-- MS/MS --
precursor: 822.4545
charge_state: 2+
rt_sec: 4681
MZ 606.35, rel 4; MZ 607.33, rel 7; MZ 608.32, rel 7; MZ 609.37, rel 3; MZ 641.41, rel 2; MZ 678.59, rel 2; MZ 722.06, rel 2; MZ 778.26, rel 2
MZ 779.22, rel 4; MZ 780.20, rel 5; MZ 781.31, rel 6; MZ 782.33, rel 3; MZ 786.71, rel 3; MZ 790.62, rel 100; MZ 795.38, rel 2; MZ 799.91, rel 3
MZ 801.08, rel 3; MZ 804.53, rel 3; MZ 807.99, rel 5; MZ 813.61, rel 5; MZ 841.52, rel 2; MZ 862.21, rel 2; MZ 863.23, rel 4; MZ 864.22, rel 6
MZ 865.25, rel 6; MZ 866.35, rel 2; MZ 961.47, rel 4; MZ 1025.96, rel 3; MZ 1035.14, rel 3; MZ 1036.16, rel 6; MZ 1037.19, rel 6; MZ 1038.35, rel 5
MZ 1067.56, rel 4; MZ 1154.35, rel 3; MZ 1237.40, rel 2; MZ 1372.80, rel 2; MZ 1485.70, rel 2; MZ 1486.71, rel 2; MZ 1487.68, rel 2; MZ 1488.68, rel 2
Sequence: (+229.16)-LM(+15.99)SPENTLLQPR (probable)
Mods: a TMT 6/10/11-plex tag on the N-terminus and oxidation on M2; Elemental formula: C68[13C]4H123N18[15N]O22S; Calculated monoisotopic mass: 1642.8915 Da; Intensity explained: 4%; Backbone bonds with an ion: 2 of 11; Protein match: DEP domain-containing mTOR-interacting protein (DEPTOR, Q8TB45); Protein positions: 143-154; Neutral mass: 1642.894 Da
What each peak is: 813.61 is precursor-18^2, 1067.56 is y_9, 1372.80 is b_10

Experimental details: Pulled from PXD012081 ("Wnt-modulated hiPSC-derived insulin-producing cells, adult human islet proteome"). Sample: Homo sapiens. Sample conditions: run type: fraction series; material: hiPSC-derived pancreatic endocrine cells and adult pancreatic islets (mixed in TMT pool); extract: basic pH reversed-phase peptide fraction. The peptides result from digestion with trypsin. Peptides were fragmented with CID and the spectra were recorded on Orbitrap Fusion. Expect fragment mass errors of up to 0.5 m/z.